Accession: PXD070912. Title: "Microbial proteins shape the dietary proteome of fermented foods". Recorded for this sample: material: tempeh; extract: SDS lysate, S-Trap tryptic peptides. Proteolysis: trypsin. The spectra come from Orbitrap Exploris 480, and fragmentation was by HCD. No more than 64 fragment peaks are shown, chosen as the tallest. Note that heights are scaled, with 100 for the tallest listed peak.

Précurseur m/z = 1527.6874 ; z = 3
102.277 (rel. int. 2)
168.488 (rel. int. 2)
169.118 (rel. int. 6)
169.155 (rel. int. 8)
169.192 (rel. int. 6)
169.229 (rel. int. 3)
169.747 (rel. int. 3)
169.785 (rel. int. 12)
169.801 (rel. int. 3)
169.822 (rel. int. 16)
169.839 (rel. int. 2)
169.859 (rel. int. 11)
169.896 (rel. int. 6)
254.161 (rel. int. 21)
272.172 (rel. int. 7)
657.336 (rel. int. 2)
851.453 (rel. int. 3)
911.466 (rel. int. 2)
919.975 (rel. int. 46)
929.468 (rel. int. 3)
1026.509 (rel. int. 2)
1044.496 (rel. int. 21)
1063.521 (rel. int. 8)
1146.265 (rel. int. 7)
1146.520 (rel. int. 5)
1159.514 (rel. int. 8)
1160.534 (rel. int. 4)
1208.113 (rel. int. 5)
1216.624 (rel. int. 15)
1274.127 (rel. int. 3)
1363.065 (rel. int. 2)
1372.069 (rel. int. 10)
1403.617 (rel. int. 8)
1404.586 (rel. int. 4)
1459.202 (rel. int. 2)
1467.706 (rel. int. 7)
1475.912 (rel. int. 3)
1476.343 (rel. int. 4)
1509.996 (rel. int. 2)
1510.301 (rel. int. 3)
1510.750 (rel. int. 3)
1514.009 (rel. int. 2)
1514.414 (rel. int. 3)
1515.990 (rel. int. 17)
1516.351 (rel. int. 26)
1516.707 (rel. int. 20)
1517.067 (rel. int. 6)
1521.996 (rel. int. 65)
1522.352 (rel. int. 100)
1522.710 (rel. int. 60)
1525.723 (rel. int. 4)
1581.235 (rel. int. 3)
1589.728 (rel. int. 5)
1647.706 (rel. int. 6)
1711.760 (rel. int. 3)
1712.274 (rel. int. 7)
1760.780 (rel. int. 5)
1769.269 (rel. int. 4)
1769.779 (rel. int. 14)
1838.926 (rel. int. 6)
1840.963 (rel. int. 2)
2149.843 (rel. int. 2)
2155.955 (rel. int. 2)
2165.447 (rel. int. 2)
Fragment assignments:
  272.172 y2 +PR
  657.336 y5 +QQE
  851.453 y14^2+
  1838.926 y15 +H
  919.975 y15^2+
  1216.624 y20^2+
  1274.127 y21^2+ +D
  1467.706 y24^2+ +EEE
  1589.728 y26^2+ +ED
  1711.760 y28^2+ +ED
  1769.269 y29^2+ +D
  254.161 b2 +RP
  929.468 b8
  1044.496 b9 +D
  1159.514 b10 +D
  1403.617 b12 +ED
  2149.843 b18
  1372.069 b23^2+
  1208.113 y20-17^2+
  1459.202 y24-17^2+
  1516.707 y25-17^2+
  1581.235 y26-17^2+
  1760.780 y29-17^2+
  2155.955 y36-17^2+
  911.466 b8-18
  1363.065 b23-18^2+
  1521.996 parent-17^3+
  1712.274 y28^2+ isotope
  1769.779 y29^2+ isotope
Assignment: RPSHGKHEDDEDEDEEEDQPRPDHPPQRPSRPEQQEPR, 90%
Modifications: none | Molecular formula: C186H282N64O73 | Mass error: +1.8 ppm | Matched intensity: 46% | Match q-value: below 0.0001 | Residues whose order the peaks leave open: R1-P2, S3-E8, E11-D12, E13-D14, Q19-D23, P25-E33, Q34-E36, P37-R38